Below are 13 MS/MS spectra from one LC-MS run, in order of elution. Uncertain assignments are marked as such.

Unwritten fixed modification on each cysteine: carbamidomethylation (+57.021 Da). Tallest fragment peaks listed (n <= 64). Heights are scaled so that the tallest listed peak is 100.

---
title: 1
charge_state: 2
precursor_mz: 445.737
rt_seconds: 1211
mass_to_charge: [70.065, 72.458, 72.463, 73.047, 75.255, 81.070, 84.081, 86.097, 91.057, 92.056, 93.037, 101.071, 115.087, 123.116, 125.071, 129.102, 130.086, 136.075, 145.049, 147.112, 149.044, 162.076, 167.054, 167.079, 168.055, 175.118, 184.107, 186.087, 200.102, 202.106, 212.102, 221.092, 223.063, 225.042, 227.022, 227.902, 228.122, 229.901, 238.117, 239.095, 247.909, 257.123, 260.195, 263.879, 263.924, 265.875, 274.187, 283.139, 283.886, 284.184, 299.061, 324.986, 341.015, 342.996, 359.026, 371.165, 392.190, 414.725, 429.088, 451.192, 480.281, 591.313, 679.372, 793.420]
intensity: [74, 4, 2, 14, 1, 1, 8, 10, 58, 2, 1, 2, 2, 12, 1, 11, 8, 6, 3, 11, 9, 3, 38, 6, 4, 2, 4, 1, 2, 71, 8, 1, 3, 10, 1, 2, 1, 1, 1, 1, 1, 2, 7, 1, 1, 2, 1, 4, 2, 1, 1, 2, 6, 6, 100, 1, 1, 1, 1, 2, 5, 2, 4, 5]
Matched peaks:
| m/z | ion |
|---|---|
| 147.112 | y1 +K |
| 260.195 | y2 +L |
| 480.281 | y4 +GY |
| 679.372 | y6 +AQ |
| 793.420 | y7 +N |
| 212.102 | b2 +PN |
| 283.139 | b3 +A |
| 129.102 | y1-H2O |
| 130.086 | y1-NH3 |
| 591.313 | y5-NH3 |
| 451.192 | b5-NH3 |
| 184.107 | a2 |
| 257.123 | internal-AQG |
| 371.165 | internal-NAQG |
| 70.065 | immonium P |
| 84.081 | immonium K-NH3 |
| 86.097 | immonium L/I |
| 101.071 | immonium Q |
| 136.075 | immonium Y |
Ranking:
1. PNAQGYLK | likely
Measured neutral mass: 889.459 Da

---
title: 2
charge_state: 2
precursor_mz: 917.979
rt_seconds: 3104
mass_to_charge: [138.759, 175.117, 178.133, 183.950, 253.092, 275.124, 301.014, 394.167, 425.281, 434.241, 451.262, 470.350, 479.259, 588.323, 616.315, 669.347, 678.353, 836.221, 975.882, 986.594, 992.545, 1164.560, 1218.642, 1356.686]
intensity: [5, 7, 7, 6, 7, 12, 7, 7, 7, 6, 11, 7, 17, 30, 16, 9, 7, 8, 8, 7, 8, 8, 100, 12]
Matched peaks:
| m/z | ion |
|---|---|
| 175.117 | y1 +R |
| 992.545 | y9 |
| 1218.642 | y11 +PE |
| 678.353 | y12 2+ +H |
| 479.259 | b4 |
| 616.315 | b5 +H |
| 669.347 | y12-H2O 2+ |
| 451.262 | a4 |
| 588.323 | a5 |
| 253.092 | internal-DH |
| 275.124 | internal-HH |
Ranking:
1. LLDHHPEQVVGISSFR selected as M+1 | very likely
Mods: none
Bonds covered: 4 of 15
Measured neutral mass: 1833.943 Da (M+1 peak)

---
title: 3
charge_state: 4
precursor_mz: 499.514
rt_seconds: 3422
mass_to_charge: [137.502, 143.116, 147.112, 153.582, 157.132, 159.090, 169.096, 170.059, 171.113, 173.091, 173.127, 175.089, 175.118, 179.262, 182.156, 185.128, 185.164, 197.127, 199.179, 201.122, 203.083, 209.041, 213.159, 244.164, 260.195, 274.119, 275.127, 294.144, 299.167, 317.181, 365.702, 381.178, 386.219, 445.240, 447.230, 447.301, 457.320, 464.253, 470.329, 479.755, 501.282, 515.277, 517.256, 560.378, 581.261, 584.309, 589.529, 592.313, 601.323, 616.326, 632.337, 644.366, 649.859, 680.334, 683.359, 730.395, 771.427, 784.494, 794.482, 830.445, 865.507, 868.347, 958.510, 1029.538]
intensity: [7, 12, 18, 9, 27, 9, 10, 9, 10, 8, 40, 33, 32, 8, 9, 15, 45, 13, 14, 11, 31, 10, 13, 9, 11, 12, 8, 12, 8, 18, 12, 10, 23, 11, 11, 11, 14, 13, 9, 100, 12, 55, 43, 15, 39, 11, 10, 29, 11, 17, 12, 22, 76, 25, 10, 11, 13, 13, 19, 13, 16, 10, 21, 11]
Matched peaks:
| m/z | ion |
|---|---|
| 147.112 | y1 +K |
| 294.144 | y2 +M(ox) |
| 381.178 | y3 +S |
| 581.261 | y5 +AE |
| 680.334 | y6 +V |
| 185.128 | b2 +AL |
| 730.395 | b7 |
| 365.702 | b7 2+ |
| 958.510 | b9 +LD |
| 479.755 | b9 2+ |
| 1029.538 | b10 +A |
| 515.277 | b10 2+ |
| 601.323 | b12 2+ +AT |
| 317.181 | y3-CH4SO |
| 517.256 | y5-CH4SO |
| 616.326 | y6-CH4SO |
| 592.313 | b12-H2O 2+ |
| 157.132 | a2 |
Ranking:
1. ALLHHSALDAATIVAESM(ox)K selected as M+1 | near certain
Mods: oxidation on M18
Bonds covered: 10 of 18
Measured neutral mass: 1994.027 Da (M+1 peak)

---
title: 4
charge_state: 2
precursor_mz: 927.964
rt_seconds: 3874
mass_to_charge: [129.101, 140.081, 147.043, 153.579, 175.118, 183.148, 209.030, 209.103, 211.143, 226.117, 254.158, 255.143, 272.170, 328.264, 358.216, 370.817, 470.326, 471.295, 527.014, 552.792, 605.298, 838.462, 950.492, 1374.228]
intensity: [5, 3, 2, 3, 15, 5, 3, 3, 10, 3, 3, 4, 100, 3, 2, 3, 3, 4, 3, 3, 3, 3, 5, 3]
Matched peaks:
| m/z | ion |
|---|---|
| 175.118 | y1 +R |
| 272.170 | y2 +P |
| 211.143 | b2 +LP |
| 471.295 | b4 +IF |
| 254.158 | y2-H2O |
| 255.143 | y2-NH3 |
| 183.148 | a2 |
Ranking:
1. LPIFLDNHSTTPMDPR selected as M+1 | very likely
Mods: none
Bonds covered: 4 of 15
Measured neutral mass: 1853.913 Da (M+1 peak)

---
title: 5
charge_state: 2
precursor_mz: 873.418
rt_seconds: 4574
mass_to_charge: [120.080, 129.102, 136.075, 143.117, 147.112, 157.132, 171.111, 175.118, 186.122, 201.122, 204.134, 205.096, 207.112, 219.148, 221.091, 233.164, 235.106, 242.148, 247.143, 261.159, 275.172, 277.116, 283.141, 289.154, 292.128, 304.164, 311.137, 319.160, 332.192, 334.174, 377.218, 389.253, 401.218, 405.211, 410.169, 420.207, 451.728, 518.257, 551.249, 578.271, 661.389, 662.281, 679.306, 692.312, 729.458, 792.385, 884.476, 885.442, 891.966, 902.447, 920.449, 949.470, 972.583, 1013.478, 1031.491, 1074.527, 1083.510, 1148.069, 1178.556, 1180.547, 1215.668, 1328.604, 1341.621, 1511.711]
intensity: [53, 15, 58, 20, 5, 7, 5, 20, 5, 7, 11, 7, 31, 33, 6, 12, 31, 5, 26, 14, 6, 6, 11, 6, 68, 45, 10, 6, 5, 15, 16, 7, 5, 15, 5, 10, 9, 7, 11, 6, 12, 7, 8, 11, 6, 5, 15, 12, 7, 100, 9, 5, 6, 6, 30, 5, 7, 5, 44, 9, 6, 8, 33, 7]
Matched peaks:
| m/z | ion |
|---|---|
| 175.118 | y1 +R |
| 578.271 | y4 +CSK(fo) |
| 692.312 | y5 +N |
| 902.447 | y7 +PL |
| 451.728 | y7 2+ |
| 1031.491 | y8 +E |
| 1178.556 | y9 +F |
| 1341.621 | y10 +Y |
| 1511.711 | y12 +GL |
| 235.106 | b2 +AY |
| 292.128 | b3 +G |
| 405.211 | b4 +L |
| 1328.604 | b11 |
| 401.218 | y3-NH3 |
| 1013.478 | y8-H2O |
| 207.112 | a2 |
| 377.218 | a4 |
| 143.117 | internal-GL-CO |
| 171.111 | internal-GL |
| 221.091 | internal-YG |
| 277.116 | internal-FE |
| 283.141 | internal-YF-CO |
| 311.137 | internal-YF |
| 334.174 | internal-YGL |
| 120.080 | immonium F |
| 136.075 | immonium Y |
Ranking:
1. AYGLYFEPLNCSK(fo)R | very likely
Mods: formylation on K13
Bonds covered: 10 of 13
Measured neutral mass: 1744.821 Da

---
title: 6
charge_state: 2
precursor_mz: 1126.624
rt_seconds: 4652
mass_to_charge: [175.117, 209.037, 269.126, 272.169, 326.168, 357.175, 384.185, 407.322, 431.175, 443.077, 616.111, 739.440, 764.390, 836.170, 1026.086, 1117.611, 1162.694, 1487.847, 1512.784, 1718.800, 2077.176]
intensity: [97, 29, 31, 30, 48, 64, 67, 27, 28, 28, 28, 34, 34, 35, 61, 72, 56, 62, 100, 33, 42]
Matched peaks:
| m/z | ion |
|---|---|
| 175.117 | y1 +R |
| 764.390 | y6 |
| 1512.784 | y14 |
| 1026.086 | y19 2+ |
| 357.175 | b4 |
| 739.440 | b7 +LIR |
| 1162.694 | b12 |
| 1487.847 | b15 +PVE |
| 384.185 | y3-NH3 |
| 1117.611 | precursor-NH3 2+ |
| 326.168 | internal-PVE |
Ranking:
1. AEGVLIRPAAALPVEIYSPER selected as M+1 | very likely
Mods: none
Bonds covered: 6 of 20
Measured neutral mass: 2251.233 Da (M+1 peak)

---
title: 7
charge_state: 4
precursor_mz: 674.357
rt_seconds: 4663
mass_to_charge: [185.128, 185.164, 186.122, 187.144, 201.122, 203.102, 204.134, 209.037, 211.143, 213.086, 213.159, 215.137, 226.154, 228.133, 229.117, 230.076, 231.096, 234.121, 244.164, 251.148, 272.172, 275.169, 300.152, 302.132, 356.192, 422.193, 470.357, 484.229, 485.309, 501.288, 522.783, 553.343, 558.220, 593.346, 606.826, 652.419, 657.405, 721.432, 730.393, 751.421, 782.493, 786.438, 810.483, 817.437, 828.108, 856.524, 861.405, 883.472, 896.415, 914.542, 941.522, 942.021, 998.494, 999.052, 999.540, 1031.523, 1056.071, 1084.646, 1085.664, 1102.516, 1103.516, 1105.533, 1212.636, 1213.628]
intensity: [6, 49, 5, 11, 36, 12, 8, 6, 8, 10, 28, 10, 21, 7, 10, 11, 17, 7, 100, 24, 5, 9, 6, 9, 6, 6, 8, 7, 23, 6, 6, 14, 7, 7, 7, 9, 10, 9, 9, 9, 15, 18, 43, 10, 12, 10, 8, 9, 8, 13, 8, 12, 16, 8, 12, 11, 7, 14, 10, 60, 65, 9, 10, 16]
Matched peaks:
| m/z | ion |
|---|---|
| 204.134 | y2 +GK |
| 275.169 | y3 +A |
| 485.309 | y5 +PL |
| 883.472 | y8 +FNH |
| 998.494 | y9 +D |
| 1212.636 | y11 +TL |
| 606.826 | y11 2+ |
| 553.343 | b5 |
| 652.419 | b6 +V |
| 810.483 | b8 +SA |
| 186.122 | y2-H2O |
| 721.432 | b7-H2O |
| 782.493 | a8 |
Ranking:
1. SVRPIVSAIN(deam)DETVTLDFNHPLAGK | toss-up
2. SVRPIVSAINDETVTLDFNHPLAGK selected as M+1 | toss-up
Deamidation and a 13C precursor both add about 1 Da.
Measured neutral mass: 2693.399 Da

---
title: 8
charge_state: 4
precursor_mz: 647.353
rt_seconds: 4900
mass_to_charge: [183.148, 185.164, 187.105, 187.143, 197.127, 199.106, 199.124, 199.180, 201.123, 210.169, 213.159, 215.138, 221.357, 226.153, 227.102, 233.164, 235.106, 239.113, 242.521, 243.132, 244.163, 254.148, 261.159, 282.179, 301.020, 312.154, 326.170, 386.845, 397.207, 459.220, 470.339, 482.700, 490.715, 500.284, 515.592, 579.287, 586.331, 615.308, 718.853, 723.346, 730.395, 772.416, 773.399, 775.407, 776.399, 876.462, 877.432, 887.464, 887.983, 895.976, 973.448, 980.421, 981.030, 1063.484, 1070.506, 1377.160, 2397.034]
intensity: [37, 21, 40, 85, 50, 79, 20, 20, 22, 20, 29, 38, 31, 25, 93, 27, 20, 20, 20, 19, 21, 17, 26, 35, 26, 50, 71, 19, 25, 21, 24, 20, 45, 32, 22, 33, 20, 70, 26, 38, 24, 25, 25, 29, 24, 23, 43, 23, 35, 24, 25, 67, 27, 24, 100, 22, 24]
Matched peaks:
| m/z | ion |
|---|---|
| 244.163 | y2 +PK |
| 973.448 | y11 |
| 1070.506 | y12 +P |
| 718.853 | y15 2+ +HTK |
| 775.407 | y16 2+ +L |
| 895.976 | y18 2+ +QI |
| 981.030 | y20 2+ +AV |
| 730.395 | y22 3+ +EV |
| 187.105 | b2 +VS |
| 226.153 | y2-H2O |
| 887.464 | y18-NH3 2+ |
| 282.179 | b3-H2O |
Ranking:
1. VSLPEVAVQILHTKPGGIDESGGGPK selected as M+1 | very likely
Mods: none
Bonds covered: 9 of 25
Measured neutral mass: 2585.383 Da (M+1 peak)

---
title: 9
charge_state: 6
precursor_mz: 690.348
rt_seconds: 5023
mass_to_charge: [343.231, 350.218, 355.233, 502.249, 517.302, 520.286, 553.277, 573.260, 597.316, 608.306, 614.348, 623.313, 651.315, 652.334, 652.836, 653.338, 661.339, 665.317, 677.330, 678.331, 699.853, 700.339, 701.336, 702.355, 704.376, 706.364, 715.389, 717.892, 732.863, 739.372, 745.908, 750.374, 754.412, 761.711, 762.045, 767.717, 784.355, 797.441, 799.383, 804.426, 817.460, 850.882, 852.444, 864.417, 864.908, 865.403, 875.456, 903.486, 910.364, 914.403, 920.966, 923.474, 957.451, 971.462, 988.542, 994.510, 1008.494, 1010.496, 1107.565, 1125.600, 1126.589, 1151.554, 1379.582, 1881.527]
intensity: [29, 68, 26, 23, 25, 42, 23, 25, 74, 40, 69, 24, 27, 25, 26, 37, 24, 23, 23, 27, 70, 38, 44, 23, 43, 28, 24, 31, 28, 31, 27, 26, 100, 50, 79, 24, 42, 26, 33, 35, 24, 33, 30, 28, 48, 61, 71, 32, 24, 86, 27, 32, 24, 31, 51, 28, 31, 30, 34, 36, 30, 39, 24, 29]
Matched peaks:
| m/z | ion |
|---|---|
| 517.302 | y5 |
| 614.348 | y6 +P |
| 715.389 | y7 +T |
| 852.444 | y8 +H |
| 597.316 | y12 2+ |
| 661.339 | y13 2+ +Q |
| 717.892 | y14 2+ +L |
| 804.426 | y24 3+ |
| 903.486 | b8 |
| 677.330 | b18 3+ |
| 1107.565 | b20 2+ +AL |
| 767.717 | b21 3+ +S |
| 553.277 | y11-NH3 2+ |
| 652.334 | y13-H2O 2+ |
| 652.836 | y13-NH3 2+ |
| 702.355 | b6-NH3 |
| 971.462 | b17-NH3 2+ |
| 343.231 | a3 |
| 653.338 | y13-NH3 2+ isotope |
Ranking:
1. LKEQGYALTAFYDSHHPAALSLASELQAQAAHTPAEVAK selected as M+2 | likely
2. LKEQGYALTAFYDSHHPAALSLASELQ(deam)AQAAHTPAEVAK selected as M+1 | long shot
3. LKEQ(deam)GYALTAFYDSHHPAALSLASELQAQAAHTPAEVAK selected as M+1 | long shot
Deamidation and a 13C precursor both add about 1 Da.
Measured neutral mass: 4136.044 Da (M+2 peak)

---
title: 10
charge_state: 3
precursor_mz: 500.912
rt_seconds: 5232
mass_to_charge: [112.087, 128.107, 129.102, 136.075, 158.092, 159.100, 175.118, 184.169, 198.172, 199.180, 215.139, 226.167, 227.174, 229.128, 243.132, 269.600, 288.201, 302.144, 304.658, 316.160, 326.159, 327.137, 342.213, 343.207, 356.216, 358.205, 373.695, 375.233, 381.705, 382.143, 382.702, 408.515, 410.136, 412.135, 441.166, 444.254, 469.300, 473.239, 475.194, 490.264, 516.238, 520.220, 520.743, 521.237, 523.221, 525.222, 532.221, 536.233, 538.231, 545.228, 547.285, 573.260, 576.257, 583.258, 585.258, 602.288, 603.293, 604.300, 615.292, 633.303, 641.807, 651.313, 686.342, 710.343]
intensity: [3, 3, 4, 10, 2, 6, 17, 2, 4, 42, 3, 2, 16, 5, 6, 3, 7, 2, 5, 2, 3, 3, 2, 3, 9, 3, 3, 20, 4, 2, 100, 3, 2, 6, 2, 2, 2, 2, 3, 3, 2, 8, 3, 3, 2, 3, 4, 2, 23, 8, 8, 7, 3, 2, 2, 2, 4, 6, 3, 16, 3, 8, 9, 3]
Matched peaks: none made
Ranking: none found
Measured neutral mass: 1499.714 Da

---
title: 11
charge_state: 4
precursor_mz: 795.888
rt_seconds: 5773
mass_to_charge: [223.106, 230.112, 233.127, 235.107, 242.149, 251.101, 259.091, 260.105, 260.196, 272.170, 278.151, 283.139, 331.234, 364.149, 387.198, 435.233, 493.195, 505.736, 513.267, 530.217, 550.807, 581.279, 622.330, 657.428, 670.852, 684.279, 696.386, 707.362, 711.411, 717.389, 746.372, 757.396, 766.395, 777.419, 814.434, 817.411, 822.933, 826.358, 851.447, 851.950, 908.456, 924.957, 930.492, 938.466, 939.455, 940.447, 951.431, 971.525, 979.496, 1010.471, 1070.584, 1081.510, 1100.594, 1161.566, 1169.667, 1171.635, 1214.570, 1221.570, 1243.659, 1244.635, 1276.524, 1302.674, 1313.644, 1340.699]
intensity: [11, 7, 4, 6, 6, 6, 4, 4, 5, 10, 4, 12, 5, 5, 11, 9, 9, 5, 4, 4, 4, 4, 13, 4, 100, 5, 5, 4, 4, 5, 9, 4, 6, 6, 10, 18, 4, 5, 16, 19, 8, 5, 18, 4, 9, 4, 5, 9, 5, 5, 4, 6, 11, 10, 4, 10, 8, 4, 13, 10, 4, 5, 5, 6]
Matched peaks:
| m/z | ion |
|---|---|
| 387.198 | y3 +PDR |
| 746.372 | y7 |
| 817.411 | y8 +A |
| 930.492 | y9 +L |
| 1100.594 | y11 +GI |
| 550.807 | y11 2+ |
| 1171.635 | y12 +A |
| 1302.674 | y13 +M |
| 766.395 | y15 2+ +TQ |
| 822.933 | y16 2+ +L |
| 235.107 | b2 +YA |
| 364.149 | b3 +E |
| 493.195 | b4 +E |
| 278.151 | y5-NH3 2+ |
| 707.362 | y14-NH3 2+ |
| 757.396 | y15-H2O 2+ |
| 814.434 | y16-NH3 2+ |
| 242.149 | internal-AGI |
| 260.105 | internal-MAG |
Ranking:
1. YAEEVGEGTGQDAQVLTQMAGILASSGKPDR selected as M+2 | very likely
Mods: none
Bonds covered: 12 of 30
Measured neutral mass: 3179.523 Da (M+2 peak)

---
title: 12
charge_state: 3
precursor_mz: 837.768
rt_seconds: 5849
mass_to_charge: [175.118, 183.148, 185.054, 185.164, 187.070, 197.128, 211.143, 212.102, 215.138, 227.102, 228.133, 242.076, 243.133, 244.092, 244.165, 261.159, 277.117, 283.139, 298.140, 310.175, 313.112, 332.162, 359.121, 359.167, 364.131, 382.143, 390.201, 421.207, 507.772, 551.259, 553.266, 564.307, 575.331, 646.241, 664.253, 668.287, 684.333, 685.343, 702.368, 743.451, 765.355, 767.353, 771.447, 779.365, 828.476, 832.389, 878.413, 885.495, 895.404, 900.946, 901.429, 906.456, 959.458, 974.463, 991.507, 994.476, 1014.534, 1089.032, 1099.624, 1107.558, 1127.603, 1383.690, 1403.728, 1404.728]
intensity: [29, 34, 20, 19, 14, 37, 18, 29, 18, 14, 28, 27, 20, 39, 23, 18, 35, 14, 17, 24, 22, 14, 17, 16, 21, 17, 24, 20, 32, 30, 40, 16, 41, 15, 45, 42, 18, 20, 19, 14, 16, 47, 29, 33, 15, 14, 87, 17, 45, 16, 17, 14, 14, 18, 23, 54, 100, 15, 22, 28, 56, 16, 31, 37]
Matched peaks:
| m/z | ion |
|---|---|
| 310.175 | y2 +YK |
| 553.266 | y4 +DQ |
| 668.287 | y5 +D |
| 767.353 | y6 +V |
| 895.404 | y7 +Q |
| 994.476 | y8 +V |
| 1107.558 | y9 +L |
| 1383.690 | y11 +FE |
| 575.331 | b5 |
| 771.447 | b7 +PV |
| 828.476 | b8 +G |
| 885.495 | b9 +G |
| 1014.534 | b10 +E |
| 507.772 | b10 2+ |
| 1127.603 | b11 +L |
| 564.307 | b11 2+ |
| 1403.728 | b13 +FE |
| 702.368 | b13 2+ |
| 421.207 | y3-NH3 |
| 743.451 | a7 |
| 1099.624 | a11 |
| 244.092 | internal-GGE |
| 359.121 | internal-DDQ |
| 390.201 | internal-ELF |
| 1404.728 | b13 isotope |
Ranking:
1. LRGFTPVGGELFELVQVDDQYK selected as M+1 | near certain
Mods: none
Bonds covered: 13 of 21
Measured neutral mass: 2510.282 Da (M+1 peak)

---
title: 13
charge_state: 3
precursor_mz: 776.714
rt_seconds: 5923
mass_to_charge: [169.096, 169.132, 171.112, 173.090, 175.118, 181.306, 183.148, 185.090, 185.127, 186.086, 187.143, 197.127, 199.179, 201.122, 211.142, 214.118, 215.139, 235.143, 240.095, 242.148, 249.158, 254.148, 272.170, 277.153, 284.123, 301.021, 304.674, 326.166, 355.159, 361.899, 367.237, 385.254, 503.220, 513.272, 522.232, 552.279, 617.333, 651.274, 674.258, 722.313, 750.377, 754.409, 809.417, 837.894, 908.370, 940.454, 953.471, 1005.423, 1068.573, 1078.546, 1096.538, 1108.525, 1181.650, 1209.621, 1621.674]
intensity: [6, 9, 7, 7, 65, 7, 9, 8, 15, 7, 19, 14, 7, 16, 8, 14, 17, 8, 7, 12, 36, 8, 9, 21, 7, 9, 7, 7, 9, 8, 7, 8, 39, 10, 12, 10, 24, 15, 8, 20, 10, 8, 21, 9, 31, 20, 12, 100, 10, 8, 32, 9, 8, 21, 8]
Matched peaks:
| m/z | ion |
|---|---|
| 175.118 | y1 +R |
| 522.232 | y4 +MTD |
| 651.274 | y5 +E |
| 722.313 | y6 +A |
| 908.370 | y8 +GE |
| 1005.423 | y9 +P |
| 503.220 | y9 2+ |
| 215.139 | b2 +TL |
| 809.417 | b8 |
| 940.454 | b9 +M |
| 1096.538 | b11 +VG |
| 1209.621 | b12 +L |
| 197.127 | b2-H2O |
| 1078.546 | b11-H2O |
| 187.143 | a2 |
| 171.112 | internal-GL |
| 183.148 | internal-IP-CO |
| 211.142 | internal-IP |
| 284.123 | internal-PGE |
| 355.159 | internal-PGEA |
Ranking:
1. TLDGTLHAMVGLIPGEAEMTDR selected as M+1 | near certain
Mods: none
Bonds covered: 11 of 21
Measured neutral mass: 2327.120 Da (M+1 peak)

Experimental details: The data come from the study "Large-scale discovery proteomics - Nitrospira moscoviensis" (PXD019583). Taxon: Nitrospira moscoviensis. Recorded for this sample: run type: fraction series; strain: M-1; genome: NZ_CP011801.1; material: cells; medium: NOB mineral salts medium with nitrite; setting: membrane bioreactor, steady state; extract: soluble protein fraction, high pH reversed-phase fractionated; fraction: high pH fraction 6. The peptides come from proteins digested with trypsin. The experiment used Q Exactive as its mass spectrometer.